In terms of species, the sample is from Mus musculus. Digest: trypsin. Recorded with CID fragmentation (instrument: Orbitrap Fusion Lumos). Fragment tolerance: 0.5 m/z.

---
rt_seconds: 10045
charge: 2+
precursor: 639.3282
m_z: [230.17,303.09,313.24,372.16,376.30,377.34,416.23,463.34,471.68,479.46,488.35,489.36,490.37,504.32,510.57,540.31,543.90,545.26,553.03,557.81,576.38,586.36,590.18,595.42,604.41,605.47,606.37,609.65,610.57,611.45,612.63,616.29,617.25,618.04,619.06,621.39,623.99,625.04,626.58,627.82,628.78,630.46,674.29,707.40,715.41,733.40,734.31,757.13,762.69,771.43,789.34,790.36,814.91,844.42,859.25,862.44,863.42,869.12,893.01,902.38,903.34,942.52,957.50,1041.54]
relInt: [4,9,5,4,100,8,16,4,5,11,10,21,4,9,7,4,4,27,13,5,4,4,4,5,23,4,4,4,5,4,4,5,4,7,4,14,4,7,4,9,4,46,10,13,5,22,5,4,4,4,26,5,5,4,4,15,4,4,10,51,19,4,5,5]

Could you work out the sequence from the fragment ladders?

Precursor m/z 639.3282 at 2+ works out to 1276.642 Da neutral mass.

Series: y; read from: C-terminus; start: water plus a proton (19.018):
y1 376.30: +357.28 = K(+229.16)
y2 489.36: +113.06 = L/I
y3 604.41: +115.05 = D
y4 733.40: +128.99 = E
y5 862.44: +129.04 = E
Going from the last y ion to the whole peptide (MH+): 415.21 = an unread stretch

Reading the b ions from the N-terminus, with a proton (1.007) as the start:
b ion 303.09: +302.08 = an unread stretch
b ion 416.23: +113.14 = L/I
b ion 545.26: +129.03 = E
b ion 674.29: +129.03 = E
b ion 789.34: +115.05 = D
b ion 902.38: +113.04 = L/I
Delta mass, final b ion to full peptide (MH+ minus water): 357.26 = K(+229.16)

Result: {302.08}LEEDLK(+229.16), incomplete where a mass is shown. Leu and Ile weigh the same, so both are written L.

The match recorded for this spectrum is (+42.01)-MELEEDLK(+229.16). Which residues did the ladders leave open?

Gap 302.08 -> (+42.01)-ME (302.094)
Whole peptide: calculated 1276.642 Da, measured 1276.642.

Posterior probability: 0.99
Peaks accounted for:
| m/z | ion |
|---|---|
| 376.30 | y1 |
| 902.38 | b7 |
| 630.46 | prec-H2O++ |
| 545.26 | b4 |
| 789.34 | b6 |
| 604.41 | y3 |
| 733.40 | y4 |
| 489.36 | y2 |
| 903.34 | b7 isotope |
| 416.23 | b3 |
| 862.44 | y5 |
| 553.03 | y7++ |
| 479.46 | y6-H2O++ |
| 674.29 | b5 |
| 488.35 | y6++ |
| 303.09 | b2 |
| 377.34 | y1 isotope |
| 790.36 | b6 isotope |
| 734.31 | y4 isotope |
| 957.50 | y6-H2O |
| 715.41 | y4-H2O |
| 605.47 | y3 isotope |
| 586.36 | y3-H2O |
| 490.37 | y2 isotope |
| 844.42 | y5-H2O |
| 863.42 | y5 isotope |